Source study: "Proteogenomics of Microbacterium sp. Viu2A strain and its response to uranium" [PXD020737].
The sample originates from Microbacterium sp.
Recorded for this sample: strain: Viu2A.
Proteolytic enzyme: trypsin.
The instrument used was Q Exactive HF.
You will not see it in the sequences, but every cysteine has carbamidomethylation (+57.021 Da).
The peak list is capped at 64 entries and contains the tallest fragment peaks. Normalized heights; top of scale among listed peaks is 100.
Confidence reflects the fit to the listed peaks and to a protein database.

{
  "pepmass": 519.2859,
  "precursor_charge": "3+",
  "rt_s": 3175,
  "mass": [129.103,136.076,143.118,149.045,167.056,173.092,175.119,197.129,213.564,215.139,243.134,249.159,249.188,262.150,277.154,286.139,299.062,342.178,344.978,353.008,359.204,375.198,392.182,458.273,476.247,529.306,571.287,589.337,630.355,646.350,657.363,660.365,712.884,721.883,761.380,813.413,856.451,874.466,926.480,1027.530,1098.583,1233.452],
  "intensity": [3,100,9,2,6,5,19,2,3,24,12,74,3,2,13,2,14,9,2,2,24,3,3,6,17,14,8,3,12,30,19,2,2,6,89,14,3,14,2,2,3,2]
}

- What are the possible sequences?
  LEAERVDITAVPSR
ID confidence: confident, 99%
Could also be: none close

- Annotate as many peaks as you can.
  359.20 y3, 215.14 a2, 175.12 y1, 657.36 y12 2+, 529.31 y5, 813.41 b7, 243.13 b2, 630.36 y6, 342.18 y3-NH3, 721.88 y13 2+, 458.27 y4, 1098.58 b10, 712.88 y13-H2O 2+, 926.48 b8, 1027.53 b9, 262.15 y2

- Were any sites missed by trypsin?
  The peptide has 1, after R5.